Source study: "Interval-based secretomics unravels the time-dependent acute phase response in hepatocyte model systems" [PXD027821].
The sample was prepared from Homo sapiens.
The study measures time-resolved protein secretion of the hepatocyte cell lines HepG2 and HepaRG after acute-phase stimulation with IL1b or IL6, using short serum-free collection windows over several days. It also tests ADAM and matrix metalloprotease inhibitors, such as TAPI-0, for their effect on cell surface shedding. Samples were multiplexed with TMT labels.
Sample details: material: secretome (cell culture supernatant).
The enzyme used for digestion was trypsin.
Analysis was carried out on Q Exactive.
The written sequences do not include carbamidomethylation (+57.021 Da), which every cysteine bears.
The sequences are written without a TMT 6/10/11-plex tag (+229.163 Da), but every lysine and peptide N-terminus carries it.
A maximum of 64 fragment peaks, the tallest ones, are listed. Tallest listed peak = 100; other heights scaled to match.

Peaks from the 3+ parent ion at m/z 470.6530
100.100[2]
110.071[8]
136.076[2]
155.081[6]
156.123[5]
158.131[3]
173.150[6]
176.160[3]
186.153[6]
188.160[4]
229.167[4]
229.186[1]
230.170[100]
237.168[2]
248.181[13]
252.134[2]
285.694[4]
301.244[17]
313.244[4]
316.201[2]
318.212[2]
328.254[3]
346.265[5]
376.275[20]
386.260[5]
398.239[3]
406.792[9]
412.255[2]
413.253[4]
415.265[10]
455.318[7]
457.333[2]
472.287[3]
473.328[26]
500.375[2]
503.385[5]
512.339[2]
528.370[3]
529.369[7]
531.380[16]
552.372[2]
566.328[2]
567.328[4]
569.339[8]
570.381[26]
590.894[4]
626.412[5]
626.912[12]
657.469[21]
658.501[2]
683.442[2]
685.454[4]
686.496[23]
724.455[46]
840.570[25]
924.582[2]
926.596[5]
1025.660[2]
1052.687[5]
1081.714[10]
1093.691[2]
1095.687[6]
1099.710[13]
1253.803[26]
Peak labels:
376.275,y1
473.328,y2
237.168,y2++
570.381,y3
285.694,y3++
724.455,y5
1081.714,y6
686.496,b2
840.570,b4
455.318,y2-H2O
552.372,y3-H2O
301.244,a1
658.501,a2
252.134,PGP internal
512.339,KPG internal
230.170,intact tag
Candidates:
1) VKPGPPK [99%]
Mods: only the fixed ones; Mass error: -0.2 ppm; Matched intensity: 53%; Backbone bonds with an ion: 5 of 6; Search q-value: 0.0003; Source protein: Protein cordon-bleu (COBL, O75128); Protein positions: 143-149; Protein's organism: Homo sapiens; Precursor neutral mass: 1408.937 Da